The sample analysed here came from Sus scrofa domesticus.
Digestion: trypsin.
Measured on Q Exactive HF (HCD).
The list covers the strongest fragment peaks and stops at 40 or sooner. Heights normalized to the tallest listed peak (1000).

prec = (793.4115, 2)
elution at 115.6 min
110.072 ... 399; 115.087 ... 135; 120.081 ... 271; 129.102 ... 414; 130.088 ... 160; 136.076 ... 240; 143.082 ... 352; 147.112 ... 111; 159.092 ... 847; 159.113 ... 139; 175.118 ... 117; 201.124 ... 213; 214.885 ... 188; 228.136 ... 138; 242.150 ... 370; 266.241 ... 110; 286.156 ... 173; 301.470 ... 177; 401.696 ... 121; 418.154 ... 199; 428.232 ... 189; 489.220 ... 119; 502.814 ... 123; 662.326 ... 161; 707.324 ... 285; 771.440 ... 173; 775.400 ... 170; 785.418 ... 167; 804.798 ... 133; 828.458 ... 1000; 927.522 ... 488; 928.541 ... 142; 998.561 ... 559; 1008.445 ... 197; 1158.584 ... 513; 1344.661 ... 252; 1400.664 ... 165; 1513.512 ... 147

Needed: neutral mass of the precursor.
Taking the proton mass 1.00728 off the m/z and then multiplying by 2 gives 1584.808 Da.

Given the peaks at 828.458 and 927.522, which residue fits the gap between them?
Between the peaks lies a gap of 99.064, matching valine (V), for which the residue mass is 99.068.

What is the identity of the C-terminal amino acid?
K (lysine).

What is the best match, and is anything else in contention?
[Carbamyl]-VVWC[Carbamidomethyl]AVGPEELRK (very likely)

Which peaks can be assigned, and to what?
147.112 y1 +K, 771.440 y6, 828.458 y7 +G, 927.522 y8 +V, 998.561 y9 +A, 1158.584 y10 +C[Carbamidomethyl], 1344.661 y11 +W, 143.082 b1 +[Carbamyl]-V, 242.150 b2 +V, 428.232 b3 +W, 129.102 y1-H2O, 130.088 y1-NH3, 115.087 a1, 228.136 internal-AVG, 286.156 internal-VW, 418.154 internal-WC[Carbamidomethyl]A, 159.092 immonium W

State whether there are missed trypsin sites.
The enzyme failed to cut after R12, giving a count of 1.

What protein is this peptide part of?
Lactotransferrin (LTF, P14632), residues 360 to 372; the same sequence is also encoded elsewhere (other genes: 4).